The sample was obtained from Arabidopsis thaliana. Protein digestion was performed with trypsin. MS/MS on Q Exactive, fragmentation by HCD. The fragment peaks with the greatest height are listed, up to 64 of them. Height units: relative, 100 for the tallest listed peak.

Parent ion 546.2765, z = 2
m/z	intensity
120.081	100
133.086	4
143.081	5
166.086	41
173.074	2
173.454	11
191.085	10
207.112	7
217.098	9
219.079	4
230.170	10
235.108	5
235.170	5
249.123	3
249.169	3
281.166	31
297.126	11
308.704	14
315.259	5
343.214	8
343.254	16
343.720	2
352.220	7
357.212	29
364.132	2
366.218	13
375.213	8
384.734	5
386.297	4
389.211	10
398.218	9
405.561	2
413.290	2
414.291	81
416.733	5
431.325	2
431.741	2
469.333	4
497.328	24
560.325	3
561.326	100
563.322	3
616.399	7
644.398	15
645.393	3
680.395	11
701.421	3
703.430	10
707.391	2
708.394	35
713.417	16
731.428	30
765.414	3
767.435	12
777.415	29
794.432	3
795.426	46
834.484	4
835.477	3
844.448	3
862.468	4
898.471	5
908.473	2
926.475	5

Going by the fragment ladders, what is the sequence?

The precursor appears at m/z 546.2765 with charge 2+; its neutral mass is 1090.538 Da.

b ladder as read from the N-terminus, with a proton (1.007) as the base:
b1 343.254: +342.247 = L/I with the terminal +229.16
b2 414.291: +71.037 = A
b3 561.326: +147.035 = M(+15.99)
b4 708.394: +147.068 = F
b5 795.426: +87.032 = S
b6 926.475: +131.049 = M
From the last b ion to the whole peptide (MH+ - H2O): 147.06 = F

This spectrum was matched to (tmt)-LAM(ox)FSMF, which has a computed mass of 1090.539 Da. The mass differences alone cannot distinguish L from I.

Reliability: 99%
Ions assigned: 166.086 y1+, 297.126 y2+, 343.254 b1+, 414.291 b2+, 561.326 b3+, 708.394 b4+, 795.426 b5+, 926.475 b6+, 497.328 b3-CH4SO+, 644.398 b4-CH4SO+, 731.428 b5-CH4SO+, 777.415 b5-H2O+, 862.468 b6-CH4SO+, 315.259 a1+, 386.297 a2+, 680.395 a4+, 767.435 a5+, 898.471 a6+, 191.085 int(AM(ox)-CO), 207.112 int(FS-CO), 217.098 int(FS-H2O), 219.079 int(AM(ox)), 235.108 int(FS), 120.081 imm F, 230.170 tag ion